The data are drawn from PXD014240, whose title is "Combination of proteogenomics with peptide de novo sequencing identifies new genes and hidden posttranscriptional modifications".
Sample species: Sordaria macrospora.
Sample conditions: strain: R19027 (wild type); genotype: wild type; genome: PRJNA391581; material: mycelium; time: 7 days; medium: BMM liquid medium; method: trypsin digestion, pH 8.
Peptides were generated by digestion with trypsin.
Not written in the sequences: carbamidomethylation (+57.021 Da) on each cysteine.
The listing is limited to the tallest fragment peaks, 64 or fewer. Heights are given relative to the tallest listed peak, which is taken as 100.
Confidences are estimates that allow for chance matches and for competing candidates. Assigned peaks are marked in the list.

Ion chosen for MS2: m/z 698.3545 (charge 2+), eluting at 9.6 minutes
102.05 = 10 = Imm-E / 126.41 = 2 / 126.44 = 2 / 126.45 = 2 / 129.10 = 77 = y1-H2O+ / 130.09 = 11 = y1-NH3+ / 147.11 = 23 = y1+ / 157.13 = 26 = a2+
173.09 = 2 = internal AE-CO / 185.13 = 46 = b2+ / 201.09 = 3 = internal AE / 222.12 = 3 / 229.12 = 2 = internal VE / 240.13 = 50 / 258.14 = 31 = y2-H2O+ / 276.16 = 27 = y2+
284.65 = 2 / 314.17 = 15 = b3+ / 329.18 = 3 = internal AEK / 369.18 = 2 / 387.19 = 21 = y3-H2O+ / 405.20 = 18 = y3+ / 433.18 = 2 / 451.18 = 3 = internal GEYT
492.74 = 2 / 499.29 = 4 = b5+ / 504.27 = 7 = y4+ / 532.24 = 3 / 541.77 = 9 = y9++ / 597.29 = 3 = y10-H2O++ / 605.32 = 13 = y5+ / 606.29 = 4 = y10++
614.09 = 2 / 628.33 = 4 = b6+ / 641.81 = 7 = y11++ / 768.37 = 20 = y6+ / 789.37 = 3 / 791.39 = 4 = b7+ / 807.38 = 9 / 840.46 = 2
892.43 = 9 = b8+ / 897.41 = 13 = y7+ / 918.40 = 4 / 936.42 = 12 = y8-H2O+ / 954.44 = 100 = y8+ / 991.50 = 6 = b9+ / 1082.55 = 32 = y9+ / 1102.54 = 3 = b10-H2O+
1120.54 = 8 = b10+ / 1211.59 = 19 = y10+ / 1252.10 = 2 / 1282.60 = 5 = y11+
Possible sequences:
  IAEKGEYTVEEK (0.99)
Chemical formula: C61H98N14O23
Precursor error: +1.1 ppm
Explained intensity: 87%
Backbone bonds with an ion: 11 of 11
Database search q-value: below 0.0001
Protein: V-type proton ATPase catalytic subunit A (SMACR_07533, A0A8S8ZUJ3)
Taxon: Sordaria macrospora
Order not shown by the fragments: none